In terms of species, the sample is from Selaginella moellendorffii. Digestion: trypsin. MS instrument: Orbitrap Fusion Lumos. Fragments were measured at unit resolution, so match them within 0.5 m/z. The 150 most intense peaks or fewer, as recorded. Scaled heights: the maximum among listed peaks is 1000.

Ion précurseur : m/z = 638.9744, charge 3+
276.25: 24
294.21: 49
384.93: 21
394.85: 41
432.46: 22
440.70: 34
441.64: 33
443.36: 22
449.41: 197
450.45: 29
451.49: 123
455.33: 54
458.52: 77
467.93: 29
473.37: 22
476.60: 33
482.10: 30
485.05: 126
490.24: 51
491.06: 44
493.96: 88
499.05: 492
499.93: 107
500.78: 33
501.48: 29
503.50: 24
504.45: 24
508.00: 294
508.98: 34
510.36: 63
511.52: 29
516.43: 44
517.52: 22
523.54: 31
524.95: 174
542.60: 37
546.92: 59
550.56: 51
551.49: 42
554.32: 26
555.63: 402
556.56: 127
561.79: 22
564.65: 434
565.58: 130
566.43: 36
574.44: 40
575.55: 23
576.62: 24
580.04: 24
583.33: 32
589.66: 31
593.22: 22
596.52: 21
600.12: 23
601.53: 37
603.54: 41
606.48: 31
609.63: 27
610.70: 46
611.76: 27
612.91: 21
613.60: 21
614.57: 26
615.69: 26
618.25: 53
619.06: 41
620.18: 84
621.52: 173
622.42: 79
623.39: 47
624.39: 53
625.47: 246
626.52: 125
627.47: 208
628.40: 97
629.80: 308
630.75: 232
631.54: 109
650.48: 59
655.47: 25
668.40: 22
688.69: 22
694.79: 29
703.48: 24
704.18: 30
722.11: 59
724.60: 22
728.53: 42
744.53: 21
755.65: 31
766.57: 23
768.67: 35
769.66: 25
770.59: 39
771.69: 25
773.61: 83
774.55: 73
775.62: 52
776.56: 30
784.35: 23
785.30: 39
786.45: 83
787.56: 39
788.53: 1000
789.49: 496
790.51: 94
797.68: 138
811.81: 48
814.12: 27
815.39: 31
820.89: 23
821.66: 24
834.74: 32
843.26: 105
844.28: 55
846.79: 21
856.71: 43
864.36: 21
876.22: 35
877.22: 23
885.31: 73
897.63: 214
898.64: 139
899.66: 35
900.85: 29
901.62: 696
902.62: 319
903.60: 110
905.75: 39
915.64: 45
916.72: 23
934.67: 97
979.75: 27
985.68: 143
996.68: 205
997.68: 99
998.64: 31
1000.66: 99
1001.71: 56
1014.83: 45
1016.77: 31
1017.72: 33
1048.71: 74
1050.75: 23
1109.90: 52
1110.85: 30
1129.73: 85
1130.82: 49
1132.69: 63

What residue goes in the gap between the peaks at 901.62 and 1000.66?
A difference of 99.04 is observed; it matches valine (V), residue mass 99.07.

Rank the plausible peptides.
ETNKQGQEVLYDYAEK - 99%

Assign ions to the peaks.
[(276.25, "y2"), (449.41, "b8-H2O²⁺"), (451.49, "y7²⁺"), (473.37, "b4"), (499.05, "b9-H2O²⁺"), (508.00, "b9²⁺"), (510.36, "y4"), (511.52, "y4 13C"), (555.63, "b10-H2O²⁺"), (564.65, "b10²⁺"), (601.53, "b5"), (625.47, "y5"), (626.52, "y5 13C"), (629.80, "y10²⁺"), (786.45, "b7"), (787.56, "b7 13C"), (788.53, "y6"), (789.49, "y6 13C"), (843.26, "y14²⁺"), (897.63, "b8-H2O"), (898.64, "b8-H2O 13C"), (901.62, "y7"), (902.62, "y7 13C"), (915.64, "b8"), (916.72, "b8 13C"), (996.68, "b9-H2O"), (997.68, "b9-H2O 13C"), (1000.66, "y8"), (1001.71, "y8 13C"), (1129.73, "y9"), (1130.82, "y9 13C")]

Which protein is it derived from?
Serine hydroxymethyltransferase (SELMODRAFT_271551, D8SGB5), residues 321 to 336; it is shared, with other genes numbering 1.